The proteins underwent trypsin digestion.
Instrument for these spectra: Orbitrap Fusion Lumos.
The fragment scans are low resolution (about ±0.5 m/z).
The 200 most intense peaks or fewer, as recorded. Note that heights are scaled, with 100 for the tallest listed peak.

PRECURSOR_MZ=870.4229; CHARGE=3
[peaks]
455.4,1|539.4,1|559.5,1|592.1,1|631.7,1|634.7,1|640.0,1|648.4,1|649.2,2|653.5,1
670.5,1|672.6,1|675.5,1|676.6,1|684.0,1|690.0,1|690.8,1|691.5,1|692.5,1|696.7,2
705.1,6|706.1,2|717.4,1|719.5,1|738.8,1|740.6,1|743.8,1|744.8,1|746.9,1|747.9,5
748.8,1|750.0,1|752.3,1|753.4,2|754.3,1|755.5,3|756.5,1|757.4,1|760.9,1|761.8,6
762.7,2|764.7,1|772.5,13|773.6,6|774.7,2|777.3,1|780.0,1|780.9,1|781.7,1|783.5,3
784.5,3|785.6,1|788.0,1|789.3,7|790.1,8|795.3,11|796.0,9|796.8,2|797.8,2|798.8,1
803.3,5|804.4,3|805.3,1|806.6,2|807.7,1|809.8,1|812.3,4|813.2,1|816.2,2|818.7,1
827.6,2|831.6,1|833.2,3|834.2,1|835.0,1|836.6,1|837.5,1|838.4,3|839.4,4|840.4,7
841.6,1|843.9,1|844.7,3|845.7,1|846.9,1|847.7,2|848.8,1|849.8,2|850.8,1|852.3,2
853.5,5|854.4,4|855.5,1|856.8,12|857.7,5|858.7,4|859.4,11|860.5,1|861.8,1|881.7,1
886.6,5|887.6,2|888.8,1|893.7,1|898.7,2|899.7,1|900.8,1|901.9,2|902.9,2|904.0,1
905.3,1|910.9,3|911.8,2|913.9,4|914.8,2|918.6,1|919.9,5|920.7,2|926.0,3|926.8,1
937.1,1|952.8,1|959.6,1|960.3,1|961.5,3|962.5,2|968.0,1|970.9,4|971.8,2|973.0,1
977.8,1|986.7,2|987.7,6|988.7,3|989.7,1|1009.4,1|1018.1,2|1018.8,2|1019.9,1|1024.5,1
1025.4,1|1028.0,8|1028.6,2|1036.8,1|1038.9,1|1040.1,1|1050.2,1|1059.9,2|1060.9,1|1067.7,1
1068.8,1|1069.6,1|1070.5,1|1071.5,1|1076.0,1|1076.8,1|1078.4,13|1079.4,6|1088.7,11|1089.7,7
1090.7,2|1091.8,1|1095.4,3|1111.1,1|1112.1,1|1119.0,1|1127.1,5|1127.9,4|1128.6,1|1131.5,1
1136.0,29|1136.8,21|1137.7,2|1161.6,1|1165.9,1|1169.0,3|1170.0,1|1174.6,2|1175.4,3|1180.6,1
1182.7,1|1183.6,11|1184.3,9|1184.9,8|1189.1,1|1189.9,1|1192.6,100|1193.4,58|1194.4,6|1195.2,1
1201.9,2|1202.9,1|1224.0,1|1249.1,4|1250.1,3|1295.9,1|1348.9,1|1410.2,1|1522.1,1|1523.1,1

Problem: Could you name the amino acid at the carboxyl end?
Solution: Lysine, symbol K.

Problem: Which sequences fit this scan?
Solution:
1. IIIDTNNNPEHFLTTNPYYDSK (0.99)

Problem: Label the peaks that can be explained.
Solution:
ion	m/z
y19 2+	1136.0
y18 2+	1078.4
y6	772.5
y14 2+	856.8
y9	1088.7
y20 3+	795.3
y9 iso1	1089.7
y8	987.7
y6 iso1	773.6
b12 2+	705.1
y7	886.6
b16 2+	919.9
b14 2+	812.3
y8 iso1	988.7
b7	784.5
y6-NH3	755.5
b8	898.7
y7 iso1	887.6
b8 iso1	899.7
b7 iso1	785.6
y6-NH3 iso1	756.5

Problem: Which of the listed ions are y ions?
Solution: y6, y7, y8, y9, y14, y18, y19 and y20.

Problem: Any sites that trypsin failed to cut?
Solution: The peptide contains none.

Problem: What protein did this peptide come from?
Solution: Clathrin heavy chain (SELMODRAFT_149750, D8RTG1), residues 896 to 917; the same sequence is also encoded elsewhere (other genes: 1).

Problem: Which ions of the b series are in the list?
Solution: b7, b8, b12, b14 and b16.